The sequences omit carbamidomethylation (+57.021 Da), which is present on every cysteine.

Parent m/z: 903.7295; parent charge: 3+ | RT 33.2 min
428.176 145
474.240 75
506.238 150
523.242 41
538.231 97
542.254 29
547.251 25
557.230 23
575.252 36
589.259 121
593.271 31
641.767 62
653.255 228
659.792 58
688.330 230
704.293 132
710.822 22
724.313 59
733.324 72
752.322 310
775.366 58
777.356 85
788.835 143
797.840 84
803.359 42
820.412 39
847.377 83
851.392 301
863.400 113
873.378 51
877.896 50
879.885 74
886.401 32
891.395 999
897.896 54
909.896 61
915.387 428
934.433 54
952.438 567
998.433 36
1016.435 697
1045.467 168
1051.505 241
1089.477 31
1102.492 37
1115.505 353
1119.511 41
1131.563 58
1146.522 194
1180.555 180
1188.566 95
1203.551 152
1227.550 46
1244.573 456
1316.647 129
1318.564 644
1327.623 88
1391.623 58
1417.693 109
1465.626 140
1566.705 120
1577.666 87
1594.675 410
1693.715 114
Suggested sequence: DSFRPSSNPGTGDFEVTYVDDTM(+15.99)R - 99%
PTMs: oxidation on M23
Calculated monoisotopic mass: 2708.1660 Da
Mass error: +0.2 ppm
Matched intensity: 82%
Observed mass: 2708.167 Da
Cleavage: one end was not made by the enzyme
Peak labels: [(538.231, "y4+"), (653.255, "y5+ +D"), (752.322, "y6+ +V"), (915.387, "y7+ +Y"), (1016.435, "y8+ +T"), (1115.505, "y9+ +V"), (1391.623, "y11+ +FE"), (909.896, "y16++"), (1102.492, "y20++"), (506.238, "b4+"), (777.356, "b7+ +PSS"), (891.395, "b8+ +N"), (1045.467, "b10+ +PG"), (523.242, "b10++"), (1146.522, "b11+ +T"), (1203.551, "b12+ +G"), (1318.564, "b13+ +D"), (659.792, "b13++"), (1465.626, "b14+ +F"), (733.324, "b14++"), (1594.675, "b15+ +E"), (797.840, "b15++"), (1693.715, "b16+ +V"), (847.377, "b16++"), (897.896, "b17++ +T"), (589.259, "y5-CH4SO+"), (688.330, "y6-CH4SO+"), (851.392, "y7-CH4SO+"), (952.438, "y8-CH4SO+"), (998.433, "y8-H2O+"), (1051.505, "y9-CH4SO+"), (1180.555, "y10-CH4SO+"), (1327.623, "y11-CH4SO+"), (877.896, "y16-CH4SO++"), (873.378, "b8-H2O+"), (593.271, "b12-H2O++"), (724.313, "b14-H2O++"), (1577.666, "b15-NH3+"), (788.835, "b15-H2O++"), (863.400, "a8+"), (428.176, "PGTGD internal")]

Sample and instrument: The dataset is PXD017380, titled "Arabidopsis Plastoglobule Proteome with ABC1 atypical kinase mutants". This one is from Arabidopsis thaliana. Recorded for this sample: strain: Col-0; time: 2.5 weeks growth; medium: soil, 16 hour photoperiod. The protease here was trypsin. For these measurements the instrument was Q Exactive.